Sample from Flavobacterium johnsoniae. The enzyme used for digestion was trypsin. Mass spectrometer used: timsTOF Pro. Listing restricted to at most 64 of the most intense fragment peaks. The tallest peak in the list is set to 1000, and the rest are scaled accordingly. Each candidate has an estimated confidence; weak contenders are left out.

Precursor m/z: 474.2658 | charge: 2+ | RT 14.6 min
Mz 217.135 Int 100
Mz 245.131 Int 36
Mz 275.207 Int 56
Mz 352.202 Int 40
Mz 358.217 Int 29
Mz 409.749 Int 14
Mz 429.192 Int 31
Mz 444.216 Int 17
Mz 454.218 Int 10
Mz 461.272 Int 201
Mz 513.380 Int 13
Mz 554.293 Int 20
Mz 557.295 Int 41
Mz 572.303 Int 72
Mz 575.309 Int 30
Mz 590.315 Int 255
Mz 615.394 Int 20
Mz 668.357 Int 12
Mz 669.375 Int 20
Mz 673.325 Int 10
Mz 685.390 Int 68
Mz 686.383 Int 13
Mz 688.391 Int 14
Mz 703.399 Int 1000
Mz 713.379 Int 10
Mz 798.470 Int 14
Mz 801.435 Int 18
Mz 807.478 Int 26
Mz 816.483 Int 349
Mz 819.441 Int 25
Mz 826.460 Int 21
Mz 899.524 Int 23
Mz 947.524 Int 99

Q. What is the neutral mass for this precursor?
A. By the relation M = (m/z − 1.00728) × 2, M is 946.517 Da.

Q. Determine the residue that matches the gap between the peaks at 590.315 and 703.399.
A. Between the peaks lies a gap of 113.084, matching leucine or isoleucine (L/I), for which the residue mass is 113.084.

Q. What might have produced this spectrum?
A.
  MILEGEKK, 99%

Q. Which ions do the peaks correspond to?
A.
m/z 217.14: a2
m/z 245.13: b2
m/z 275.21: y2
m/z 352.20: y6²⁺
m/z 358.22: b3
m/z 461.27: y4
m/z 572.30: y5-H2O
m/z 590.32: y5
m/z 673.33: b6
m/z 685.39: y6-H2O
m/z 686.38: y6-NH3
m/z 703.40: y6
m/z 798.47: y7-H2O
m/z 816.48: y7
m/z 947.52: precursor